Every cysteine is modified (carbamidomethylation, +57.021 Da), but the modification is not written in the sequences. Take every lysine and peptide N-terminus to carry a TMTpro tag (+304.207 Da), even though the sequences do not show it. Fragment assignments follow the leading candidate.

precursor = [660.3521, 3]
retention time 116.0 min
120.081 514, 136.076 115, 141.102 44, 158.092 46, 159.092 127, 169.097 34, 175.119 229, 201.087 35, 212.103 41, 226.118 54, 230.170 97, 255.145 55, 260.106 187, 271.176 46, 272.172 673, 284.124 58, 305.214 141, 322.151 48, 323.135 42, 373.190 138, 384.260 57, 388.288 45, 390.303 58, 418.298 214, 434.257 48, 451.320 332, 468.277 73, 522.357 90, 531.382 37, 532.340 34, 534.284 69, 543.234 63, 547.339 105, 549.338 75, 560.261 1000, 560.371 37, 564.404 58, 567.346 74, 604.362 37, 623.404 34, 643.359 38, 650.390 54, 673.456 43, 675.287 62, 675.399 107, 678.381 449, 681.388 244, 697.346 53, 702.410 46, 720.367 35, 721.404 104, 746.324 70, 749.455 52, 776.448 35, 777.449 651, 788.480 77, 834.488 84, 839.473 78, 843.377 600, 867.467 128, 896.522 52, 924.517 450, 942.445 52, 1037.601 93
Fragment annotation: 175.119 = y1 +R | 560.261 = y4 +PQC | 675.287 = y5 +D | 746.324 = y6 +A | 843.377 = y7 +P | 942.445 = y8 +V | 418.298 = b1 +I | 549.338 = b2 +M | 678.381 = b3 +E | 777.449 = b4 +V | 924.517 = b5 +F | 1037.601 = b6 +L | 158.092 = y1-17 | 543.234 = y4-17 | 390.303 = a1 | 650.390 = a3 | 749.455 = a4 | 896.522 = a5 | 141.102 = int(PA-28) | 169.097 = int(PA) | 226.118 = int(PQ) | 284.124 = int(PAD) | 120.081 = imm F | 305.214 = tag ion
Possible sequences:
1) IMEVFLVPADPQCR - 99%
Modifications: only the fixed ones; Calculated mass: 1978.0341 Da; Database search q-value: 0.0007; Organism: Mus musculus; Observed mass: 1978.034 Da

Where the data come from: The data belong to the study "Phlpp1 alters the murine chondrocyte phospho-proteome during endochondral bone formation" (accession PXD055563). The sample under study is from Mus musculus. Sample conditions: material: chondrocytes; extract: total protein (unenriched); fraction: 04. Cleavage enzyme: trypsin. Instrument | Orbitrap Fusion Lumos.